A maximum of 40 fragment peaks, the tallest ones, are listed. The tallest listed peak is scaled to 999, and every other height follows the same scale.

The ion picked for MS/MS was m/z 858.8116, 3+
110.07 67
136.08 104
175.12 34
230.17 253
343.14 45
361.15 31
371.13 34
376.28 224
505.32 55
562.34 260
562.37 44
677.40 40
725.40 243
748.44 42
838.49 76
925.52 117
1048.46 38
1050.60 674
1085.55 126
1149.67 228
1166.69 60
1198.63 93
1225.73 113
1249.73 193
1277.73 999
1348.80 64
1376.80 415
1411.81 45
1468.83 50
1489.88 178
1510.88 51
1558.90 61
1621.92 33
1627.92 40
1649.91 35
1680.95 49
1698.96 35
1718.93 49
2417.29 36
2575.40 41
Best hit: [+229.1629]-NK[+229.1629]FSDVQVLC[+57.0215]SLYGEK[+229.1629]
Confidence: 99%
Chemical formula: C107[13C]12H191N24[15N]3O33S; Theoretical neutral mass: 2573.4132 Da; Error: -0.1 ppm; Matched intensity: 84%; Bond coverage: 11 of 15; Protein match: Envoplakin (EVPL, Q92817); Organism: Homo sapiens; Neutral mass: 2573.413 Da
Assigned peaks: 376.28 -> y1+; 505.32 -> y2+; 562.34 -> y3+; 725.40 -> y4+; 838.49 -> y5+; 925.52 -> y6+; 1085.55 -> y7+; 1198.63 -> y8+; 1050.60 -> b5+; 1149.67 -> b6+; 1277.73 -> b7+; 1376.80 -> b8+; 1489.88 -> b9+; 1649.91 -> b10+; 1718.93 -> b11-H2O+; 1249.73 -> a7+; 1348.80 -> a8+; 1621.92 -> a10+; 343.14 -> internal LC[+57.0215]S-H2O; 361.15 -> internal LC[+57.0215]S; 136.08 -> Imm-Y; 230.17 -> intact tag

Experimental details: Species sampled: Homo sapiens. Experimental condition: material: esophageal biopsy; multiplexed: Barrett's esophagus, paired adjacent normal and non-Barrett's control biopsies. enzyme=trypsin. Acquisition was done on Q Exactive HF-X. Multiply charged fragments may be listed at their singly charged m/z, since the data were charge-deconvoluted.